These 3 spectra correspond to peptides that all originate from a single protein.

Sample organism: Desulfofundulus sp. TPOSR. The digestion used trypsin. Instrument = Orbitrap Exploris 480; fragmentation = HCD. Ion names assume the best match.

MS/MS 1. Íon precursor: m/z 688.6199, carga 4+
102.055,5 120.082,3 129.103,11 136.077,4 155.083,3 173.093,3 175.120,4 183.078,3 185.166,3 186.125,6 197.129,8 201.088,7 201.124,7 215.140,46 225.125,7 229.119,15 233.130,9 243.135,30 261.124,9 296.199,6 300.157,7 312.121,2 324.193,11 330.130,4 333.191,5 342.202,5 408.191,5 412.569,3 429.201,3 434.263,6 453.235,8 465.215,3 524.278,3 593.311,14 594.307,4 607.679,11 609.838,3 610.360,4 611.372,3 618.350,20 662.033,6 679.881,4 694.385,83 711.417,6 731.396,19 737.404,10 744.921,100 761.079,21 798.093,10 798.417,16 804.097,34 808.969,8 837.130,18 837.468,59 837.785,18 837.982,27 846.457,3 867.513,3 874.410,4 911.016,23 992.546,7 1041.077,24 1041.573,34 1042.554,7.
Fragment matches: 175.12 y1, 711.42 y6, 867.51 y7, 434.26 y7++, 618.35 y11++, 412.57 y11+++, 744.92 y14++, 808.97 y15++, 911.02 y17++, 607.68 y17+++, 992.55 y18++, 662.03 y18+++, 1041.08 y19++, 694.39 y19+++, 737.40 y20+++, 761.08 y21+++, 804.10 y22+++, 243.14 b2, 342.20 b3, 609.84 y11-NH3++, 225.13 b2-H2O, 324.19 b3-H2O, 453.24 b4-H2O, 524.28 b5-H2O, 798.42 b15-H2O++, 102.06 a1, 215.14 a2, 155.08 internal-PG, 173.09 internal-EA-CO, 183.08 internal-EA-H2O, 186.13 internal-GK, 197.13 internal-VP, 201.09 internal-EA, 201.12 internal-VE-CO, 229.12 internal-VE, 233.13 internal-PY-CO, 261.12 internal-PY, 300.16 internal-VEA, 312.12 internal-EAE-H2O, 330.13 internal-EAE, 333.19 internal-FGK, 408.19 internal-PYF, 429.20 internal-VEAE, 465.22 internal-PYFG, 593.31 internal-PYFGK, 120.08 F immonium, 136.08 Y immonium, 1041.57 y19++ 13C
Sequence: ELVEAEPYFGKPGVPGVDRPPTQLR (0.99)

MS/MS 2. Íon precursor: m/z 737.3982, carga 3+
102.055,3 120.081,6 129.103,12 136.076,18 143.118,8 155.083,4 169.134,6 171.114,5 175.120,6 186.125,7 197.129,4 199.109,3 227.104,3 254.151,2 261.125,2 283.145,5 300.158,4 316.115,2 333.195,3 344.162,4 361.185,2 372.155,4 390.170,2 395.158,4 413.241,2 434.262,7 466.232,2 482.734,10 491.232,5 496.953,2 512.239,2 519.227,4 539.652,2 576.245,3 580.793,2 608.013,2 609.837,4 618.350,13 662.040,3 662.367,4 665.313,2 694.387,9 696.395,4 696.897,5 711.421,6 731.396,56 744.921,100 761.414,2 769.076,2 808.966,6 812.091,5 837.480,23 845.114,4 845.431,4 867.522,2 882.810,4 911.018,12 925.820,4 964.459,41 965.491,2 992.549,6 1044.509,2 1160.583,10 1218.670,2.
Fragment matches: 175.12 y1, 711.42 y6, 867.52 y7, 434.26 y7++, 618.35 y11++, 696.40 y13++, 744.92 y14++, 808.97 y15++, 837.48 y16++, 911.02 y17++, 992.55 y18++, 227.10 b2, 390.17 b3, 694.39 y6-NH3, 1218.67 y11-NH3, 609.84 y11-NH3++, 372.16 b3-H2O, 519.23 b4-H2O, 576.25 b5-H2O, 102.06 a1, 199.11 a2, 731.40 prec-H2O+++, 155.08 internal-PG, 169.13 internal-VP-CO, 186.13 internal-GK, 197.13 internal-VP, 254.15 internal-PGV, 261.13 internal-PY, 333.20 internal-FGK, 120.08 F immonium, 136.08 Y immonium, 696.90 y13++ 13C
Sequence: EPYFGKPGVPGVDRPPTQLR (0.99)

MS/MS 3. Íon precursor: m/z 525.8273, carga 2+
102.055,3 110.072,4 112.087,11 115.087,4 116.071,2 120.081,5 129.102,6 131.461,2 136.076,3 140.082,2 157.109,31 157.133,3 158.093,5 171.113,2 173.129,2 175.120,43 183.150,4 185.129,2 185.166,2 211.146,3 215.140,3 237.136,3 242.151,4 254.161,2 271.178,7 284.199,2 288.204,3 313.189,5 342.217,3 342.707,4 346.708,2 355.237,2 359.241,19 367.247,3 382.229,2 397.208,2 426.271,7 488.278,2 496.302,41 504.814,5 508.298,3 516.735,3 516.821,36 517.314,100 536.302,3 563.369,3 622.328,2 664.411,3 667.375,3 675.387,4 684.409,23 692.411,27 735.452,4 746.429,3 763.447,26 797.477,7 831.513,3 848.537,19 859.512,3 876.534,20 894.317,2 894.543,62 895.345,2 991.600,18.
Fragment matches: 175.12 y1, 288.20 y2, 359.24 y3, 488.28 y4, 684.41 y6, 342.71 y6++, 894.54 y8, 254.16 b2, 367.25 b3, 563.37 b5, 692.41 b6, 346.71 b6++, 763.45 b7, 382.23 b7++, 876.53 b8, 157.11 y1-H2O, 158.09 y1-NH3, 271.18 y2-NH3, 342.22 y3-NH3, 667.38 y6-NH3, 237.14 b2-NH3, 675.39 b6-NH3, 746.43 b7-NH3, 859.51 b8-NH3, 735.45 a7, 848.54 a8, 516.82 prec-H2O++, 517.31 prec-NH3++, 157.13 internal-AI-CO, 183.15 internal-PL-CO, 185.13 internal-AI, 211.15 internal-PL, 397.21 internal-PVEA, 102.06 E immonium, 112.09 R-NH3 immonium
Sequence: RPLPVEAIR (0.99)

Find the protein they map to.
2-oxoglutarate ferredoxin oxidoreductase subunit alpha (SAMN02745219_02100, A0A1M6HUB1, Desulfofundulus thermosubterraneus).

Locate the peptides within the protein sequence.
ELVEAEPYFGKPGVPGVDRPPTQLR (197-221), EPYFGKPGVPGVDRPPTQLR (202-221), RPLPVEAIR (296-304).

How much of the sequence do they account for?
Of 362 residues, they cover 34 (9%).